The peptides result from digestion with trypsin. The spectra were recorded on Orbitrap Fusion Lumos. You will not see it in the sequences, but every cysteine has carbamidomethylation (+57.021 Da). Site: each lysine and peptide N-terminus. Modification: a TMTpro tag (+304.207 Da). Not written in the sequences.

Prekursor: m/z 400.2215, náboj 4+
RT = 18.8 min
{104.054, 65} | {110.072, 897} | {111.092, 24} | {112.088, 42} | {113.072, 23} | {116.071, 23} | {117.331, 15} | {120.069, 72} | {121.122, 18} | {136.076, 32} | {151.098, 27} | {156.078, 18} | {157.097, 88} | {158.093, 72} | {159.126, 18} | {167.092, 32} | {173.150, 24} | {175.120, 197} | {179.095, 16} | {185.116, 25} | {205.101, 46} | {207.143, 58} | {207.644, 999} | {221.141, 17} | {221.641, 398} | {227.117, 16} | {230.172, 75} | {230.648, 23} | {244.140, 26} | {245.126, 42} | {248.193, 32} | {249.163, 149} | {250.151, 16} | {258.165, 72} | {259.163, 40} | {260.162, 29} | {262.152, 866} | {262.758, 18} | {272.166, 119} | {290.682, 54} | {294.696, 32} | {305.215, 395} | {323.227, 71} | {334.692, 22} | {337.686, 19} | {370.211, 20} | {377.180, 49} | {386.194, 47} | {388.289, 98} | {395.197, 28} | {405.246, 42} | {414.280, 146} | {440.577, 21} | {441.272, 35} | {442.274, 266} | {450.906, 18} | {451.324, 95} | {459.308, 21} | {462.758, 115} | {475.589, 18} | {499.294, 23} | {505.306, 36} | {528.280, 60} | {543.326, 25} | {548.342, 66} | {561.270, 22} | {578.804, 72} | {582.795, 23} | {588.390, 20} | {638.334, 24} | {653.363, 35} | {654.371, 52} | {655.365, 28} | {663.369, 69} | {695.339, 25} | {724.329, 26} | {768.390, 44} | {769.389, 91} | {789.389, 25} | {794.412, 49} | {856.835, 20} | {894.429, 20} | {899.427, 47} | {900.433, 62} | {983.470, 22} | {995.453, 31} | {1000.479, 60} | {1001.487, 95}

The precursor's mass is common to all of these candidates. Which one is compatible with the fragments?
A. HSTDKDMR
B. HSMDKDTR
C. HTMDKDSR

HTMDKDSR, choice C.

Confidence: near certain
Fragment assignments: 104.054 is imm M | 110.072 is imm H | 112.088 is imm R-17 | 158.093 is y1-17 | 175.120 is y1 | 221.641 is b1(2+) | 244.140 is y2-18 | 245.126 is y2-17 | 262.152 is y2 | 272.166 is b2(2+) | 305.215 is whole tag | 337.686 is b3(2+) | 377.180 is y3 | 386.194 is b4-18(2+) | 395.197 is b4(2+) | 405.246 is y4(2+) | 414.280 is a1 | 442.274 is b1 | 462.758 is y5(2+) | 528.280 is y6(2+) | 543.326 is b2 | 548.342 is int DK | 578.804 is y7(2+) | 663.369 is int DKD | 789.389 is b4 | 794.412 is int MDKD